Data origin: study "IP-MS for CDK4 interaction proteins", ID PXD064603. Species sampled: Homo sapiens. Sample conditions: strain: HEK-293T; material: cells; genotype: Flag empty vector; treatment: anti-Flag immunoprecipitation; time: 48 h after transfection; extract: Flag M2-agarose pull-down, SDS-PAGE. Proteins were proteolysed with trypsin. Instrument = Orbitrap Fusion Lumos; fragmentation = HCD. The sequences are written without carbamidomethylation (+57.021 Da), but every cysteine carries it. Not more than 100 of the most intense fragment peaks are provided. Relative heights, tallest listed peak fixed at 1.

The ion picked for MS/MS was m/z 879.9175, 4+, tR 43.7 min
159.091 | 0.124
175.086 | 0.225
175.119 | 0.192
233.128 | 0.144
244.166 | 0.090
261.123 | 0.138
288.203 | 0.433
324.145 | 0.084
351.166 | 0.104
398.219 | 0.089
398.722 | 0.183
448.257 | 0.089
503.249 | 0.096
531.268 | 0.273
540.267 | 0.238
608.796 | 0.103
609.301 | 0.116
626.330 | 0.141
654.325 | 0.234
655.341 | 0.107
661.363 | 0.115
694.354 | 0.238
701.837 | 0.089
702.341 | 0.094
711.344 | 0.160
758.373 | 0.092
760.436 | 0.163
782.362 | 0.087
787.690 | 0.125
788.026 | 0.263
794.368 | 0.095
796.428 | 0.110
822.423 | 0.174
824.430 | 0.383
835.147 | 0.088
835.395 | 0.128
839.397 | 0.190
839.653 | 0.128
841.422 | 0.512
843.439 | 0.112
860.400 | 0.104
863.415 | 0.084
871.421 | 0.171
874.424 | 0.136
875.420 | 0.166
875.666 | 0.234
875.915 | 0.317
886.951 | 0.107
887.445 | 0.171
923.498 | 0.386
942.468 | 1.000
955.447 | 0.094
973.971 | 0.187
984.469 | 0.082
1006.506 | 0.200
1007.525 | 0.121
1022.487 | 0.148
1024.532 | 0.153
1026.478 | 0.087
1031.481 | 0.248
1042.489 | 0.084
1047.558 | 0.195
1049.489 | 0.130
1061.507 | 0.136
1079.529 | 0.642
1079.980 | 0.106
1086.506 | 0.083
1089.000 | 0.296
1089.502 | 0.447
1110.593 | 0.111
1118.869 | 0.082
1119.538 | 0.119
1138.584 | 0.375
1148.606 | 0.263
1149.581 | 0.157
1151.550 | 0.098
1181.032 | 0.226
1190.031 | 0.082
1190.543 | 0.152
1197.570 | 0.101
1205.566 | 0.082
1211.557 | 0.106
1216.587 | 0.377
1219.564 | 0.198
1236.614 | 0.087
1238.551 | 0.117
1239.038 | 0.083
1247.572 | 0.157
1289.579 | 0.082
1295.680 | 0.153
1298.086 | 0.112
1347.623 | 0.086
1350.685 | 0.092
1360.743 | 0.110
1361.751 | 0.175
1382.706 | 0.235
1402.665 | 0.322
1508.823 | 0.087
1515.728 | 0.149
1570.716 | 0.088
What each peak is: none made
Likeliest peptide: not identified